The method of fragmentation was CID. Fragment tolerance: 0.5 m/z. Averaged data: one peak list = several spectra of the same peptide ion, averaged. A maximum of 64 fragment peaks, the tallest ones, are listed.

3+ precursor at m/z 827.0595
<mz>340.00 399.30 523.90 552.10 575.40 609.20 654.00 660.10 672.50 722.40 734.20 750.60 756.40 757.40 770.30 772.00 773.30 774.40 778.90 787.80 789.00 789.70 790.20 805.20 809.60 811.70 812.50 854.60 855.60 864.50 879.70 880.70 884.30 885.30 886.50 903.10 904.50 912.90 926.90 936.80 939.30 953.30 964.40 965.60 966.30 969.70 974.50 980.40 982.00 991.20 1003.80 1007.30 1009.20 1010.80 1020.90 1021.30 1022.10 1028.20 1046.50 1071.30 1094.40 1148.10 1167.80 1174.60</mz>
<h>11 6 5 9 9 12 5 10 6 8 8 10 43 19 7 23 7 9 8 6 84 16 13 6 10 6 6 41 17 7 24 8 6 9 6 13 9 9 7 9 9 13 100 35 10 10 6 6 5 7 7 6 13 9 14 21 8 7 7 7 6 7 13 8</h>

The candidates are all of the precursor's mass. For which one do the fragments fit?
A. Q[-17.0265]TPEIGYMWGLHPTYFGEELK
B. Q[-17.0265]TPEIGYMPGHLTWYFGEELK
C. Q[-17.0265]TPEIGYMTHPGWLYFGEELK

B, that is, Q[-17.0265]TPEIGYMPGHLTWYFGEELK. b and y ion matches: 13 for A, 15 for B and 13 for C.

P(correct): 0.99
What each peak is: b5 552.10; b6 609.20; y6 722.40; y19(3+) 756.40; b7 772.00; y13(2+) 789.00; y14(2+) 854.60; b15(2+) 879.70; y7 885.30; b8 903.10; y15-H2O(2+) 926.90; b16(2+) 953.30; y16(2+) 964.40; y17(2+) 1021.30; y8 1071.30